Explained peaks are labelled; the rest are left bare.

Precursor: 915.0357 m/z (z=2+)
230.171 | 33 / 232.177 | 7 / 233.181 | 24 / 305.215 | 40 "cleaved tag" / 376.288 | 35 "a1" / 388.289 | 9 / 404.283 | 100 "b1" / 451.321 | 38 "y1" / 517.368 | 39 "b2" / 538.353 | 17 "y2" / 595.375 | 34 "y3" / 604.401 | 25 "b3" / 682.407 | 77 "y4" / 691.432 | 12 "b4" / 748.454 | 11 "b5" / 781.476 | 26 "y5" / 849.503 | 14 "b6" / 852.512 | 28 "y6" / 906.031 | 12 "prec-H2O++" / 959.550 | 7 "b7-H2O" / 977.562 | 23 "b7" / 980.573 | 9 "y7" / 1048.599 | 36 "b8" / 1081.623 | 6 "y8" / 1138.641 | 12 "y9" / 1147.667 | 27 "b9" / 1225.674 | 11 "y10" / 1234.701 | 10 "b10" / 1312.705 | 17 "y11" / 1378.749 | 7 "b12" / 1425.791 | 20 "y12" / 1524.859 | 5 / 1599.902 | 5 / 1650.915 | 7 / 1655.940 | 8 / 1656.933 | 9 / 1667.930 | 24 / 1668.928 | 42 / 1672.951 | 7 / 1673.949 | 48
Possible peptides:
1) [TMTpro]-VLSSGTQAVSGSK[TMTpro]: almost certain
Elemental formula: C66[13C]14H139N17[15N]4O26
Calculated monoisotopic mass: 1828.0551 Da
Precursor mass error: +0.9 ppm
Intensity explained: 75%
Bond coverage: 12 of 12
Peptide ends: one end was not made by the enzyme

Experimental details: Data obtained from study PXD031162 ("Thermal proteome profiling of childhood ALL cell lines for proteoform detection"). Taxon: Homo sapiens. Recorded for this sample: material: cells; health: childhood B cell precursor acute lymphoblastic leukemia; extract: soluble protein after heat treatment; fraction: 56. Peptides were produced with trypsin as the protease. Spectra were acquired by HCD fragmentation; the instrument was Q Exactive HF.